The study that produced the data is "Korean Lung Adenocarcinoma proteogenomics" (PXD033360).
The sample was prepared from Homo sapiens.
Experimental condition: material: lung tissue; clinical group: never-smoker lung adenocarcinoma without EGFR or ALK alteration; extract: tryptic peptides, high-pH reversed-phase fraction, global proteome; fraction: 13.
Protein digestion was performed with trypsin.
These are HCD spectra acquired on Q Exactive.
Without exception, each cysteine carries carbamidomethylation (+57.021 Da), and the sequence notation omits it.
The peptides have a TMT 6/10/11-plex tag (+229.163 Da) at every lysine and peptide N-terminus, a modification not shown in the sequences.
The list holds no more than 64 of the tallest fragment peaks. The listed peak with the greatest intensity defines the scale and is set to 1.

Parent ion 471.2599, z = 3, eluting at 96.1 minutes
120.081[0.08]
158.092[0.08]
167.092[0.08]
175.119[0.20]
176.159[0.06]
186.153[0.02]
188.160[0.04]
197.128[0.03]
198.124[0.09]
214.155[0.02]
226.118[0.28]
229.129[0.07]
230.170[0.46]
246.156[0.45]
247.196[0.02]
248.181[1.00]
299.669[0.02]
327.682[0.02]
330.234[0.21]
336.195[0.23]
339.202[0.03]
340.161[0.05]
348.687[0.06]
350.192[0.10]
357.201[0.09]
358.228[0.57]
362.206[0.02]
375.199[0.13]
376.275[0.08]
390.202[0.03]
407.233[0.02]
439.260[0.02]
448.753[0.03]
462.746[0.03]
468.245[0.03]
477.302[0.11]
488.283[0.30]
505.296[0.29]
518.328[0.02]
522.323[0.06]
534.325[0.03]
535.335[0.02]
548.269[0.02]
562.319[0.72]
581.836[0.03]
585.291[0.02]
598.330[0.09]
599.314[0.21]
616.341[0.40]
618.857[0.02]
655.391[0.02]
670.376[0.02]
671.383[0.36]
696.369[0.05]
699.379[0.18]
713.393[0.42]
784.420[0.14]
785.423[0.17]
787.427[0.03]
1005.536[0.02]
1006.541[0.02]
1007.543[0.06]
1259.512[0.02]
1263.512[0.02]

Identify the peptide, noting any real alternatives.
* QFGHPQIEAR [confident]

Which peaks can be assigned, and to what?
{"562.32": "b3", "358.23": "b1", "230.17": "tag ion", "246.16": "y2", "713.39": "y6", "616.34": "y5", "671.38": "a4", "488.28": "y4", "505.30": "b2", "226.12": "internal PQ", "330.23": "a1", "599.31": "y5-NH3", "175.12": "y1", "699.38": "b4", "375.20": "y3", "477.30": "a2", "350.19": "b4 2+", "598.33": "y5-H2O", "198.12": "internal PQ-CO", "357.20": "y6 2+", "158.09": "y1-NH3", "120.08": "imm F", "229.13": "y2-NH3", "348.69": "y6-NH3 2+", "696.37": "y6-NH3", "390.20": "b5-NH3 2+", "339.20": "internal PQI", "462.75": "b6 2+", "468.25": "internal PQIE", "534.33": "a3", "299.67": "y5-H2O 2+"}